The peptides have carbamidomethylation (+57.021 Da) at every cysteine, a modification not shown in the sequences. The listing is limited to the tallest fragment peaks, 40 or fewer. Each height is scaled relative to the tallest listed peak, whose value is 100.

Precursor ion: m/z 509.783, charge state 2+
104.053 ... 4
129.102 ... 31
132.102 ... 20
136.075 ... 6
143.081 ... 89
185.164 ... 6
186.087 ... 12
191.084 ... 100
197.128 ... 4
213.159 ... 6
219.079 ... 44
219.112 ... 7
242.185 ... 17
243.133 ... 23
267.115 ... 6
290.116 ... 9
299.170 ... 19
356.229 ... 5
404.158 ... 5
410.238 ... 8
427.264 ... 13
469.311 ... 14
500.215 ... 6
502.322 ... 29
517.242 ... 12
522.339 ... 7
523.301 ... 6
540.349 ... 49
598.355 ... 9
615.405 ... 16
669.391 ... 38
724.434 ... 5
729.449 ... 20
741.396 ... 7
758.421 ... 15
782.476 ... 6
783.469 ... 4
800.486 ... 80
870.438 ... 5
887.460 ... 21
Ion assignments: y1 +L 132.102, y4 +KIE 502.322, y5 +L 615.405, y6 +N 729.449, y7 +A 800.486, b2 +SM 219.079, b3 +A 290.116, b4 +N 404.158, b5 +L 517.242, b7 +KI 758.421, b8 +E 887.460, y2-H2O 243.133, y7-H2O 782.476, b5-NH3 500.215, b7-NH3 741.396, b8-NH3 870.438, a2 191.084, int AN 186.087, int LK 242.185, int ANL 299.170, int NLK 356.229, int ANLK 427.264, int NLKI 469.311, immonium M 104.053
Shortlist:
  SMANLKIEL | 99%
PTMs: none | Monoisotopic mass: 1017.5529 Da | Share of listed intensity explained: 64% | Backbone bonds with an ion: 6 of 8 | Source protein: Protein WWC2 (WWC2, Q6AWC2) | Measured neutral mass: 1017.551 Da

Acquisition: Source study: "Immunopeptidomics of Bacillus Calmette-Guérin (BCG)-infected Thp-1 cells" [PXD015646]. Experimental condition: organism: Homo sapiens infected with Mycobacterium bovis BCG; strain: THP-1; material: macrophage-like cells (PMA-differentiated); treatment: infection with BCG-GFP; extract: HLA class I-bound peptides (W6/32 immunoprecipitation); fraction: pooled odd HPLC fractions. Was there a digestion step? No, the peptides were measured without protease treatment. Instrument used: Orbitrap Fusion Lumos.